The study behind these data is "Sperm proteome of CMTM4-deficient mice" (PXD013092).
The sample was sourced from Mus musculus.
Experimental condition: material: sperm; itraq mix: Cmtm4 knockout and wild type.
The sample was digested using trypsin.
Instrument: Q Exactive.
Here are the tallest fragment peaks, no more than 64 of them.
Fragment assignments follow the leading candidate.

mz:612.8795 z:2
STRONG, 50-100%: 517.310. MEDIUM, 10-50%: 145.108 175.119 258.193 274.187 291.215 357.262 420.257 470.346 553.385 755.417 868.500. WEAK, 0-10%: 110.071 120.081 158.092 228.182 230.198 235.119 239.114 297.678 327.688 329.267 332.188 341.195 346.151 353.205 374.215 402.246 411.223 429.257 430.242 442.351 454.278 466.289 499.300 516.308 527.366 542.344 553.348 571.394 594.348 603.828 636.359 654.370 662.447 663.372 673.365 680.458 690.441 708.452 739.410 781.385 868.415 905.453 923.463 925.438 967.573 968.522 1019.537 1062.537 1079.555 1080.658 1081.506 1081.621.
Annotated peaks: y1 (291.215); y2 (420.257); y3 (517.310); y4 (654.370); y4^2 (327.688); y5 (755.417); y6 (868.500); y7 (967.573); b1 (258.193); b2 (357.262); b3 (470.346); b4 (571.394); b5 (708.452); y1-17 (274.187); y2-18 (402.246); y3-18 (499.300); y4-18 (636.359); b4-18 (553.385); b5-18 (690.441); a1 (230.198); a2 (329.267); a3 (442.351); a5 (680.458); int(HP) (235.119); int(TH) (239.114); H immonium (110.071); intact tag (145.108)
Suggested sequence: [iTRAQ4plex]-LVLTHPEK[iTRAQ4plex]
Estimated confidence: 0.99
Other contenders: none found
Theoretical neutral mass: 1223.7481 Da
Matched intensity: 72%
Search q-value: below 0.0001
Neutral mass: 1223.744 Da
Residues the ladder does not order: none